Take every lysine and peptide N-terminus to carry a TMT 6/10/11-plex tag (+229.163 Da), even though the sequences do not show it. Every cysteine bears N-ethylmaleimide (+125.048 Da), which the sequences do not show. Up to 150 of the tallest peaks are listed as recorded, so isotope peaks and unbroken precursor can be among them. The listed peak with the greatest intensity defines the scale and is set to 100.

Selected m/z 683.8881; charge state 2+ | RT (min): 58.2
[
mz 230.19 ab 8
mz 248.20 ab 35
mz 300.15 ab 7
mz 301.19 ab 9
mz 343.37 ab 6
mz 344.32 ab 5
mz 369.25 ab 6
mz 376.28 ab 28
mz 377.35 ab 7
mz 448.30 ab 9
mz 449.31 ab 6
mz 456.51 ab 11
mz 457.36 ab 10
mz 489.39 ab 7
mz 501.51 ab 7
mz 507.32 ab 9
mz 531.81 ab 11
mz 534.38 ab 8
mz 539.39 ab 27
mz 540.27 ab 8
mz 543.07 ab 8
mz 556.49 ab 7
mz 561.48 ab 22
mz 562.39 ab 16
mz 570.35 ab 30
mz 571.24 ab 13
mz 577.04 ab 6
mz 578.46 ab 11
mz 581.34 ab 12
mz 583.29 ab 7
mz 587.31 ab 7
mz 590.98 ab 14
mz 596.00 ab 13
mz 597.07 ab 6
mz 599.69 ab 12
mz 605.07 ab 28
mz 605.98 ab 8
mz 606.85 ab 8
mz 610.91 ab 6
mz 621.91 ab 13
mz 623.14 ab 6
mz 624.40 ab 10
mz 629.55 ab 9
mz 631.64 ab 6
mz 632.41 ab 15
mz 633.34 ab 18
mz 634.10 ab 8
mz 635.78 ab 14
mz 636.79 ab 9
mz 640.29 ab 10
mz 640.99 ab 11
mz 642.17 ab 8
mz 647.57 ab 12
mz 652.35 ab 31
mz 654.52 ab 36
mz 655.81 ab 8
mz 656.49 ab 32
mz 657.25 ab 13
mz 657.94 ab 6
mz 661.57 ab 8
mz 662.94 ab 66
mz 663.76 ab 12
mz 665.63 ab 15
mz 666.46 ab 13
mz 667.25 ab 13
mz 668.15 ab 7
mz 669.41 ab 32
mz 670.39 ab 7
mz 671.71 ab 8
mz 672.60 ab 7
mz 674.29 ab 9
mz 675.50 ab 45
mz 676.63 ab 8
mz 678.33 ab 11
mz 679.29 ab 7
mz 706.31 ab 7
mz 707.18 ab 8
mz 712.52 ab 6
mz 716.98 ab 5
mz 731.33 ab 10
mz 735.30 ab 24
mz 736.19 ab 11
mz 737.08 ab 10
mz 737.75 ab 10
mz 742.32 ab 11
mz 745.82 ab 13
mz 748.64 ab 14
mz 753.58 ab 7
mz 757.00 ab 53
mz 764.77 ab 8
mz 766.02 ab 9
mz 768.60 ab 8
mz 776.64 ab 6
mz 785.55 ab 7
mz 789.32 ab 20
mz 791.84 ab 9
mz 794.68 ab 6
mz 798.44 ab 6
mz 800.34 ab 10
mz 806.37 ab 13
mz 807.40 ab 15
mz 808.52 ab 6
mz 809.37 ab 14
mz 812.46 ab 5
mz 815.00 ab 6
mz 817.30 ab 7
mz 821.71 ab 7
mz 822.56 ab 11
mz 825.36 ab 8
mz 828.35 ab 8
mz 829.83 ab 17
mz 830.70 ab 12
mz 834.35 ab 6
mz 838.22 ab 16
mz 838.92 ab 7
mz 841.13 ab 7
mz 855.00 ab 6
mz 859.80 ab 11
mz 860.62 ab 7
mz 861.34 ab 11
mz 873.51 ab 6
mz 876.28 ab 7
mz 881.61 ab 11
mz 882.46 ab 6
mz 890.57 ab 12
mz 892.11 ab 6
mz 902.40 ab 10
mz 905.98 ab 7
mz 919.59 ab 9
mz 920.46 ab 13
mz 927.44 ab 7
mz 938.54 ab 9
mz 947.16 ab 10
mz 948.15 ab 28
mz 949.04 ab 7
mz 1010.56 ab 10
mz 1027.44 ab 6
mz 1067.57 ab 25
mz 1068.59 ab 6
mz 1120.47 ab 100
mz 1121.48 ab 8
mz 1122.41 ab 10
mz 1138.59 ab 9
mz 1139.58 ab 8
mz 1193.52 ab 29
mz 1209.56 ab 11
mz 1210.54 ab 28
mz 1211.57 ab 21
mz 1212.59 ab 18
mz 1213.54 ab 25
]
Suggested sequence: AFLACMK (fairly high)
Monoisotopic mass: 1365.7554 Da
Mass error: +4.5 ppm
Explained intensity: 8%
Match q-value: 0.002
Precursor neutral mass: 1365.762 Da
Fragment ions:
301.19	b1
376.28	y1
377.35	y1+i
448.30	b2
489.39	y2-H2O
507.32	y2
561.48	b3
632.41	b4
735.30	y3
736.19	y3+i
806.37	y4
919.59	y5

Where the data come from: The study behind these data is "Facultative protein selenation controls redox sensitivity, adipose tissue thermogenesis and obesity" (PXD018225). The analysed material came from Mus musculus. Proteins were cut into peptides with trypsin. Mass spectrometer LTQ Orbitrap Velos, fragmentation CID. MS2 resolution: low (0.5 m/z tolerance).